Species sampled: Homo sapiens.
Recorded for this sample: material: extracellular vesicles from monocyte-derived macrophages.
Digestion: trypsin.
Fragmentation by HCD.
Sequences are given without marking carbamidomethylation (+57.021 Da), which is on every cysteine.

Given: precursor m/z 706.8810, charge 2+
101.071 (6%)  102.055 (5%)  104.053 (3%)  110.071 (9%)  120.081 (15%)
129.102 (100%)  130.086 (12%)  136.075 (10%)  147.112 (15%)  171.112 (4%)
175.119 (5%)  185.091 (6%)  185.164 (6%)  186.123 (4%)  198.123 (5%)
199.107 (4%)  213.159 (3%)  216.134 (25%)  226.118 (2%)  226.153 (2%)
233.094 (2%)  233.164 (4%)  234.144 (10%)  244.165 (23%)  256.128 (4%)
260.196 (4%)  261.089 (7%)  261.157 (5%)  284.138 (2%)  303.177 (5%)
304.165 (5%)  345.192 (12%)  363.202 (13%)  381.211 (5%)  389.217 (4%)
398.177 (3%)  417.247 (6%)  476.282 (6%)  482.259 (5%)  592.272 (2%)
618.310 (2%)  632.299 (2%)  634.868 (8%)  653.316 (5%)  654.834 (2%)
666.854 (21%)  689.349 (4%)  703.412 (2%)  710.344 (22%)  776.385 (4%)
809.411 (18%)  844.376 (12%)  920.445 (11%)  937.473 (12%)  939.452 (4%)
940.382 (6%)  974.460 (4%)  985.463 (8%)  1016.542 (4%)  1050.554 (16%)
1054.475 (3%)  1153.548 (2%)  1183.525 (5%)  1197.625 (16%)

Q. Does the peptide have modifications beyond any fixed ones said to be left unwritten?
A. No, none to report.

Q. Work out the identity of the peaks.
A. [(147.112, "y1 +K"), (234.144, "y2 +S"), (381.211, "y3 +F"), (482.259, "y4 +T"), (710.344, "y7 +GGN"), (809.411, "y8 +V"), (937.473, "y9 +Q"), (1050.554, "y10 +L"), (1197.625, "y11 +F"), (216.134, "b2 +SK"), (363.202, "b3 +F"), (476.282, "b4 +L"), (703.412, "b6 +QV"), (129.102, "y1-H2O"), (130.086, "y1-NH3"), (920.445, "y9-NH3"), (198.123, "b2-H2O"), (199.107, "b2-NH3"), (345.192, "b3-H2O"), (233.164, "internal FL-CO"), (261.157, "internal FL"), (389.217, "internal FLQ"), (101.071, "imm Q"), (120.081, "imm F")]

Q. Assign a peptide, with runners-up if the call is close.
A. SKFLQVGGNTFSK
ID confidence: near certain, 99%

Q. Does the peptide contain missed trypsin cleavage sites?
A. 1, after K2.

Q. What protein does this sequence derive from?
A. Tyrosine-protein kinase HCK (HCK, P08631), residues 27 to 39.

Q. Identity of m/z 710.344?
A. The ion y7 accounts for m/z 710.344: the last 7 residues (GGNTFSK), charge 1+.